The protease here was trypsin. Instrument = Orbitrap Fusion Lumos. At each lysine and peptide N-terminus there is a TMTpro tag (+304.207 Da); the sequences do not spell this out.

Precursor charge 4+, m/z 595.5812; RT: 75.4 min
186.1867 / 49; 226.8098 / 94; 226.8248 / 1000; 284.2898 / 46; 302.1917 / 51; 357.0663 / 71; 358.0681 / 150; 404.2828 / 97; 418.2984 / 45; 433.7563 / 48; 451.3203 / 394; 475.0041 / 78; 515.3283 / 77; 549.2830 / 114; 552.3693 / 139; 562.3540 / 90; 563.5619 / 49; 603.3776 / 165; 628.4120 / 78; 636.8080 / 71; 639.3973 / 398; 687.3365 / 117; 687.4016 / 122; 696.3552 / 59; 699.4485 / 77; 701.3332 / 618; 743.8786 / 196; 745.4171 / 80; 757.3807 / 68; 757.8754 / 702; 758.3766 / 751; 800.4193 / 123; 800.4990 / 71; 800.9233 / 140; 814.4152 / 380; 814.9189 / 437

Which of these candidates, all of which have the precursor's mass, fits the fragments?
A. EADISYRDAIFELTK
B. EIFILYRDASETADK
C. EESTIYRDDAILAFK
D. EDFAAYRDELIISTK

D

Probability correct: 99%
Peak assignments: 451.32: y1, 552.37: y2, 639.40: y3, 549.28: b2, 696.36: b3, 636.81: b8++, 701.33: b9++, 757.88: b10++, 814.42: b11++, 758.38: b10++ M+1, 814.92: b11++ M+1